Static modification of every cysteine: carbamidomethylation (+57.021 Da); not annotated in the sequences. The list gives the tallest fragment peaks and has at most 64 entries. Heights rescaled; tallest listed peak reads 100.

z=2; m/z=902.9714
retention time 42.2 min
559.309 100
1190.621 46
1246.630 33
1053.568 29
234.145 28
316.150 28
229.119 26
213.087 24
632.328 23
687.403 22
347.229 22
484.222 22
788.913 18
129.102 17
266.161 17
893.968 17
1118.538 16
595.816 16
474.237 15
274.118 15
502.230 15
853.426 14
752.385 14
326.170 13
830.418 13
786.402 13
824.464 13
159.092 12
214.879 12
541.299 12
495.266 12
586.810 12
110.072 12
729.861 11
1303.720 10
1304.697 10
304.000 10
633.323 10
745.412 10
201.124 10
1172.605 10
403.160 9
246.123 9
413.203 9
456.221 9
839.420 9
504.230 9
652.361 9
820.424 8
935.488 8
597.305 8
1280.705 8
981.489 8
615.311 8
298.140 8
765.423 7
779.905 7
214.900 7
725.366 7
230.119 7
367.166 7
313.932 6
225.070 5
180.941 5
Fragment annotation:
  559.31 y5
  1190.62 y10
  1246.63 b10
  1053.57 y9
  234.15 y2
  316.15 b3
  229.12 b2
  213.09 PD internal
  687.40 y6
  347.23 y3
  484.22 b4-H2O
  788.91 y13 2+
  129.10 y1-H2O
  266.16 HK internal
  893.97 precursor-H2O 2+
  1118.54 b9
  595.82 y10 2+
  474.24 a4
  274.12 SW internal
  502.23 b4
  853.43 b7
  326.17 PDI internal
  786.40 b13 2+
  824.46 y7
  159.09 imm(W)
  541.30 y5-H2O
  495.27 TQHK internal
  586.81 y10-H2O 2+
  110.07 imm(H)
  729.86 b12 2+
  1303.72 y11
  201.12 a2
  1172.61 y10-H2O
  403.16 ESW internal
  246.12 SW-CO internal
  413.20 PDIS internal
  504.23 HTQH internal
  652.36 y11 2+
  935.49 y8-NH3
  597.31 b5-H2O
  981.49 b8
  615.31 b5
  298.14 b3-H2O
  779.91 y13-H2O 2+
Best hit: VESWIHTQHKPDISK - 0.99
Mods: none; Mass error: +0.8 ppm; Intensity explained: 80%; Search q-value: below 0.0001; From protein: Fumarate reductase iron-sulfur subunit (frdB, A0AAI8MPD6); Protein positions: 124-138; Observed mass: 1803.928 Da; Residues whose order the peaks leave open: V1-E2, P11-D12, S14-K15

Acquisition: The sample under study is from Helicobacter cinaedi CCUG 18818 = ATCC BAA-847. Bacterial cells lysed in SDS/urea, reduced with DTT, alkylated with iodoacetamide, trypsin digested, StageTip desalted; nanoLC on 50 cm C18 column, Q Exactive HF-X DDA top-15 HCD; Mascot and X! Tandem search. Digestion was done with trypsin.